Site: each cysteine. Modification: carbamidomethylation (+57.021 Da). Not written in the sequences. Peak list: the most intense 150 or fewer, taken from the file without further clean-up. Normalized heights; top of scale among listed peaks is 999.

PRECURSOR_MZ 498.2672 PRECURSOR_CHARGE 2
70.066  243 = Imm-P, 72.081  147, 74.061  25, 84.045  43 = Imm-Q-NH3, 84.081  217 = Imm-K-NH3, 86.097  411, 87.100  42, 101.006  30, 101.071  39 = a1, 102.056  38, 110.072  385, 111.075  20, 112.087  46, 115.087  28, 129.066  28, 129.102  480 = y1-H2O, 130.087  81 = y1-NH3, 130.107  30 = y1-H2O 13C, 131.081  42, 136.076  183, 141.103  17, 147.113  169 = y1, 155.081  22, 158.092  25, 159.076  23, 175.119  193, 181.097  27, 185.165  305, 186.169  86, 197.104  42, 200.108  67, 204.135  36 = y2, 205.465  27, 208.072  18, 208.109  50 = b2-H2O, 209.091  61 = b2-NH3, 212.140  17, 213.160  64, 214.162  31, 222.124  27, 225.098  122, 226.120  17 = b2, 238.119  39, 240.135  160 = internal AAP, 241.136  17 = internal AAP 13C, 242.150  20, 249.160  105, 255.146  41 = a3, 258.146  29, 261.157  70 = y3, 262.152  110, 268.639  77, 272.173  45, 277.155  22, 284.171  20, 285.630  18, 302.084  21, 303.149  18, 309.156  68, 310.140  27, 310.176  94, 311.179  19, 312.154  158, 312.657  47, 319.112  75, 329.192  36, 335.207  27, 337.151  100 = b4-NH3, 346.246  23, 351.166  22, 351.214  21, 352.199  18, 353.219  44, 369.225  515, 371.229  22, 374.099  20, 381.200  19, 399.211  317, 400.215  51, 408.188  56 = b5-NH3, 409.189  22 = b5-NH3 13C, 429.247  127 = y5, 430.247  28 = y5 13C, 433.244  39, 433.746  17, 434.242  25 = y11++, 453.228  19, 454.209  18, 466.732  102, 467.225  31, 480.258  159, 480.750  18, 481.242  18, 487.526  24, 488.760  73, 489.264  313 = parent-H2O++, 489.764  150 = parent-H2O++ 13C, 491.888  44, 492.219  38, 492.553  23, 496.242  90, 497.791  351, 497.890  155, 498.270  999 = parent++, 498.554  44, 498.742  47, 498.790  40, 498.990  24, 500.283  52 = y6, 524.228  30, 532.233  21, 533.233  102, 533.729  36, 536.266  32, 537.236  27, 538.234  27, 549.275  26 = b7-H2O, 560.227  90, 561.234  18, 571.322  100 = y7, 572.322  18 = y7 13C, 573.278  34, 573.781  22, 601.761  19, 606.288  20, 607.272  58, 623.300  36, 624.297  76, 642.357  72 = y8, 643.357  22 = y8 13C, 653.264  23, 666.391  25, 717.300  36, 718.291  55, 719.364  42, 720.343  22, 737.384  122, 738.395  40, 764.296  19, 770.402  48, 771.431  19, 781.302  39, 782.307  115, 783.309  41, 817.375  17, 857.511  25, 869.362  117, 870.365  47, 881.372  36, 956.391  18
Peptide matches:
1. QPGAAAAPAGGK, 0.99
Elemental formula: C42H70N14O14
Precursor error: +0.3 ppm
Explained intensity: 34%
Bonds covered: 9 of 11
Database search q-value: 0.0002
Order taken from the database: G3-A4, P8-A9

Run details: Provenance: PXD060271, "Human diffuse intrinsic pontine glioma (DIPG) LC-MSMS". Sample source (organism): Homo sapiens. Experimental condition: material: cells; extract: anti-Flag immunoprecipitation. Digested with trypsin. Spectra from Q Exactive HF, fragmentation method HCD.